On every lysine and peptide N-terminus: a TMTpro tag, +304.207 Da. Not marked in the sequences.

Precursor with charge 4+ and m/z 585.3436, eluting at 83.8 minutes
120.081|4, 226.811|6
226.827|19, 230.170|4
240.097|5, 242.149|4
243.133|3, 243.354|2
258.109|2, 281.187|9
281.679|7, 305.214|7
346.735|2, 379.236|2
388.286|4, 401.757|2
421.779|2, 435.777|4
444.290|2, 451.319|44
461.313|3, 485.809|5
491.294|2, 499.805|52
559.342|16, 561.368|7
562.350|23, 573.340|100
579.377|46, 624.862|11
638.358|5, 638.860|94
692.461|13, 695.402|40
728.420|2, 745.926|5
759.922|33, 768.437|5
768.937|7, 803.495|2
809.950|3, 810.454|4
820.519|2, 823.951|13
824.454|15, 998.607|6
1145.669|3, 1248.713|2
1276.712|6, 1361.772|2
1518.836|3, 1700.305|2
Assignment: RPQALQFMLEQIQK [very strong, 99%]
PTMs: only the fixed ones | Calculated mass: 2337.3488 Da | Protein match: ATP-dependent DNA helicase RecG (recG, Q6MKR1) | Location: 470-483 | Precursor neutral mass: 2337.345 Da | Residues whose order the peaks leave open: P2-A4
Assigned peaks:
120.081|4 imm. F, 226.811|6 none
226.827|19 none, 230.170|4 none
240.097|5 EQ-H2O internal, 242.149|4 LQ internal
243.133|3 LE internal, 243.354|2 none
258.109|2 EQ internal, 281.187|9 none
281.679|7 y2-NH3 2+, 305.214|7 tag ion
346.735|2 y3 2+, 379.236|2 b4 2+
388.286|4 none, 401.757|2 none
421.779|2 none, 435.777|4 b5 2+
444.290|2 none, 451.319|44 y1
461.313|3 b1, 485.809|5 none
491.294|2 b6-NH3 2+, 499.805|52 b6 2+
559.342|16 none, 561.368|7 y2-H2O
562.350|23 y2-NH3, 573.340|100 b7 2+
579.377|46 y2, 624.862|11 none
638.358|5 none, 638.860|94 b8 2+
692.461|13 y3, 695.402|40 b9 2+
728.420|2 none, 745.926|5 none
759.922|33 b10 2+, 768.437|5 none
768.937|7 none, 803.495|2 y4-NH3
809.950|3 none, 810.454|4 none
820.519|2 y4, 823.951|13 b11 2+
824.454|15 b11 2+ isotope, 998.607|6 b6
1145.669|3 b7, 1248.713|2 a8
1276.712|6 b8, 1361.772|2 none
1518.836|3 b10, 1700.305|2 none

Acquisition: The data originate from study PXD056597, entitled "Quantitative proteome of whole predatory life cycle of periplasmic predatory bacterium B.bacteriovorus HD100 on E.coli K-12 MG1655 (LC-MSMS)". Organism(s): Bdellovibrio bacteriovorus HD100. Recorded for this sample: strain: HD100 and K-12 MG1655; material: cell pellet; genotype: wild type; medium: Ca/HEPES buffer. Protein cleavage by trypsin. MS used: Orbitrap Fusion Lumos.